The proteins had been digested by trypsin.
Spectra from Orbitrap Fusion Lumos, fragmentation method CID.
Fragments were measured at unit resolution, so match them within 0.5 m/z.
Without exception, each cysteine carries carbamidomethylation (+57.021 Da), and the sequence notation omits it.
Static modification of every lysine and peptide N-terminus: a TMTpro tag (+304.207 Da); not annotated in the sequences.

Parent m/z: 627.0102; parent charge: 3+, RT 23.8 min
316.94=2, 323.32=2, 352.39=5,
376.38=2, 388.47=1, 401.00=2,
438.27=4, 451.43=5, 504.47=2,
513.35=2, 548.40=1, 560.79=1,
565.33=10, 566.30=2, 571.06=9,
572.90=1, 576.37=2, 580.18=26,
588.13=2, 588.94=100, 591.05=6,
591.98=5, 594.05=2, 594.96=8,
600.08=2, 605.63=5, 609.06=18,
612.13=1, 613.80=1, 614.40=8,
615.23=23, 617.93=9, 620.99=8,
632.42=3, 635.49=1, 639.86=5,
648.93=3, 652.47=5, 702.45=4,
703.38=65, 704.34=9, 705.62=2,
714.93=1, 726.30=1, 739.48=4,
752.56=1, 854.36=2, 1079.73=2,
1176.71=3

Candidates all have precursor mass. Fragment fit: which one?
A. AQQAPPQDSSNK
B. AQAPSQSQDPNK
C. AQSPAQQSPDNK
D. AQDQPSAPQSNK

A, namely AQQAPPQDSSNK. Matched b and y ions by option: 13 for A, 7 for B, 7 for C and 6 for D.

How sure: confident
Peak identities:
mz,ion
451.43,y1
513.35,b7++
565.33,y2
566.30,y2 iso1
571.06,b8++
580.18,y8-H2O++ or y8-NH3++
588.94,y8++
614.40,b9++ or b3-H2O
632.42,b3
648.93,b10-H2O++
652.47,y3
703.38,b4
704.34,b4 iso1
739.48,y4
854.36,y5
1176.71,y8